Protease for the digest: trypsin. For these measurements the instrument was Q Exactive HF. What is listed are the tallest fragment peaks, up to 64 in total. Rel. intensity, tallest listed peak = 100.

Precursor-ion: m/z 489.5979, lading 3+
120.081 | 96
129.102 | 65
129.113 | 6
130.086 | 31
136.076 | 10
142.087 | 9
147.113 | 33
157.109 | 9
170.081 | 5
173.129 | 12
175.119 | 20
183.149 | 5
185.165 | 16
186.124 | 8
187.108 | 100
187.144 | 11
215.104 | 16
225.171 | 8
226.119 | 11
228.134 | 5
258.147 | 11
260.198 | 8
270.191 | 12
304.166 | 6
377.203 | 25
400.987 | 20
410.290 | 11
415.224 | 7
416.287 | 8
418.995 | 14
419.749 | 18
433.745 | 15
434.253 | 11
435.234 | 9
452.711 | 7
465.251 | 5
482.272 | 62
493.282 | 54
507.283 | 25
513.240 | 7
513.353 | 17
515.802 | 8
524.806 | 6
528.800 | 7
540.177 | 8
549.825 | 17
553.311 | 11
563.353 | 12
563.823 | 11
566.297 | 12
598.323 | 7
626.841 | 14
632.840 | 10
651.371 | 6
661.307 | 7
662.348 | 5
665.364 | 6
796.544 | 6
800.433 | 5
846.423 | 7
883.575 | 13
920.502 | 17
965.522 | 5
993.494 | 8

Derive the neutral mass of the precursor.
The calculation (m/z − 1.00728) × 3 returns 1465.772 Da.

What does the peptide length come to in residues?
The peptide has 13 residues.

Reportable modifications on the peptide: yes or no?
No, none to report.

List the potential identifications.
DVFGKGYHFGVLK [0.99]

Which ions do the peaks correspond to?
147.113 y1
260.198 y2
416.287 y4
563.353 y5
920.502 y8
524.806 y9++
553.311 y10++
626.841 y11++
215.104 b2
452.711 b8++
129.102 y1-H2O
130.086 y1-NH3
187.108 a2
304.166 int. VFG
120.081 immonium F
136.076 immonium Y